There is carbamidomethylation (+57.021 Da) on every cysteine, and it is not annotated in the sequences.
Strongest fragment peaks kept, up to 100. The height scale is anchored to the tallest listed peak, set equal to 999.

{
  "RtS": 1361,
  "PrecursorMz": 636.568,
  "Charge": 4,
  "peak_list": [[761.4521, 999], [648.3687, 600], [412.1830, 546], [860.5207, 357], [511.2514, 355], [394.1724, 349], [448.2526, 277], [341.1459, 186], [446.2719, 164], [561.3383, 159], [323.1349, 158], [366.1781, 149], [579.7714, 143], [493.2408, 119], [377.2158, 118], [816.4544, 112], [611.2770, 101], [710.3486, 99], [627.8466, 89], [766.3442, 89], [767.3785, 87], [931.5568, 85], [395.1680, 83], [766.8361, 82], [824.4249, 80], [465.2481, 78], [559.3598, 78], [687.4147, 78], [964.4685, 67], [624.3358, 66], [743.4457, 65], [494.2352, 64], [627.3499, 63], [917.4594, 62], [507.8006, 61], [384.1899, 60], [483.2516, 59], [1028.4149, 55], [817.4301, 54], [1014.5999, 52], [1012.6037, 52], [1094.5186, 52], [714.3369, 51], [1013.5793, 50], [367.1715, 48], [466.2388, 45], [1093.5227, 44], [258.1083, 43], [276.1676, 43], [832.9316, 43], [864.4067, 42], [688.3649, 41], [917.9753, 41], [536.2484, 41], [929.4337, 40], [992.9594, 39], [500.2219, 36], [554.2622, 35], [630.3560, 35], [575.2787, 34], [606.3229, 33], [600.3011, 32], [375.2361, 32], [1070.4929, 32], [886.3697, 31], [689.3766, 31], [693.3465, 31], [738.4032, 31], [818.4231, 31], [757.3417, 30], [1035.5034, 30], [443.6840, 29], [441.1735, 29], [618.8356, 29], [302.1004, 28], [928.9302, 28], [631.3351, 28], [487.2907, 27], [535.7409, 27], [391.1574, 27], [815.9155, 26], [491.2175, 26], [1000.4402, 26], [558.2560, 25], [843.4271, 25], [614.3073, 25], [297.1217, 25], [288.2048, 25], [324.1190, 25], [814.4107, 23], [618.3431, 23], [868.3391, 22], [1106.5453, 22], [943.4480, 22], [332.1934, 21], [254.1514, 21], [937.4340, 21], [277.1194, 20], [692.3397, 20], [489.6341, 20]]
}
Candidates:
1. THDSIGVGEDGPTHQPVEQLASLR (0.99)
Molecular formula: C107H171N33O39
Matched intensity: 17%
Cleavages seen: 14 of 23
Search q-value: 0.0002
Source protein: Transketolase (tkt, Q1CVV7)
Location: 475-498
Species: Myxococcus xanthus
Cleavage: one end was not made by the enzyme
Residues whose order the peaks leave open: T1-S4, D10-G11, P12-Q15, P16-V17, L23-R24
Matched peaks: 288.2048 = y(2), 375.2361 = y(3), 384.1899 = b(8)++, 441.1735 = b(4), 446.2719 = y(4), 536.2484 = b(5)-H2O, 554.2622 = b(5), 559.3598 = y(5), 611.2770 = b(6), 630.3560 = y(11)-H2O++, 687.4147 = y(6), 692.3397 = b(7)-H2O, 710.3486 = b(7), 738.4032 = y(13)++, 757.3417 = b(15)-H2O++, 766.3442 = b(15)++, 767.3785 = b(8), 815.9155 = y(15)-NH3++, 816.4544 = y(7), 824.4249 = y(15)++, 864.4067 = b(17)++, 917.4594 = y(17)++, 928.9302 = b(18)++, 929.4337 = b(18)++ 13C, 992.9594 = b(19)++

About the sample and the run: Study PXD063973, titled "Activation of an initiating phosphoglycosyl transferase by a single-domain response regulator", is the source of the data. The specimen is from Myxococcus xanthus DK 1622. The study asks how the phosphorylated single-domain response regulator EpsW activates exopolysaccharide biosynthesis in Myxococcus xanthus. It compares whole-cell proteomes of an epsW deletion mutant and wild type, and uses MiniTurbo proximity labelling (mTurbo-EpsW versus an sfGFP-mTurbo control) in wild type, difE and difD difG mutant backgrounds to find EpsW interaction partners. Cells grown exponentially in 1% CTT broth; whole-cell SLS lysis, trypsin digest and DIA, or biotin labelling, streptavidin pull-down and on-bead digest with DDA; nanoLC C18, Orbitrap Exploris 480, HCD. The digest was prepared with trypsin. Fragmentation: HCD; instrument: Orbitrap Exploris 480.